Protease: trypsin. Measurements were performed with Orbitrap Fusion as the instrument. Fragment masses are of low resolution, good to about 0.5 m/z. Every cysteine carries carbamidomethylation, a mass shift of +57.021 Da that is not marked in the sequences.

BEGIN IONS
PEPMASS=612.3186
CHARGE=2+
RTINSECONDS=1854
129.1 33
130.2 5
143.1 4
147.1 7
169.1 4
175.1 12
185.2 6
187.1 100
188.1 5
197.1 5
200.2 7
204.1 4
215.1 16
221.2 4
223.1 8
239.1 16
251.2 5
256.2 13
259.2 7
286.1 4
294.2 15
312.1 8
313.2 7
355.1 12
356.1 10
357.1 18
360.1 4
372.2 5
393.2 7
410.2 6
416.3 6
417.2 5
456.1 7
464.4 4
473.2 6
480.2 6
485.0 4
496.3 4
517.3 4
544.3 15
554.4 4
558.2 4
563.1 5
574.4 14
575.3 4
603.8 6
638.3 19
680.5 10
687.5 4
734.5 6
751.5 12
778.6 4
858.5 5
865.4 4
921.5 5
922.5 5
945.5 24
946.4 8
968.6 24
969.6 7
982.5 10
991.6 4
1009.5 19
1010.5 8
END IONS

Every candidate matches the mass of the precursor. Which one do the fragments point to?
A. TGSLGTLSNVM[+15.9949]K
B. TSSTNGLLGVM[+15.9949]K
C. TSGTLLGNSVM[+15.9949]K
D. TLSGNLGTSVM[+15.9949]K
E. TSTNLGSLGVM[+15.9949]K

Option D, TLSGNLGTSVM[+15.9949]K.

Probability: 0.99
Ion assignments: 147.1 is y1, 294.2 is y2, 393.2 is y3, 480.2 is y4, 638.3 is y6, 751.5 is y7, 865.4 is y8, 922.5 is y9, 1009.5 is y10, 215.1 is b2, 473.2 is b5, 129.1 is y1-H2O, 734.5 is y7-NH3, 991.6 is y10-H2O, 197.1 is b2-H2O, 187.1 is a2, 1010.5 is y10 iso1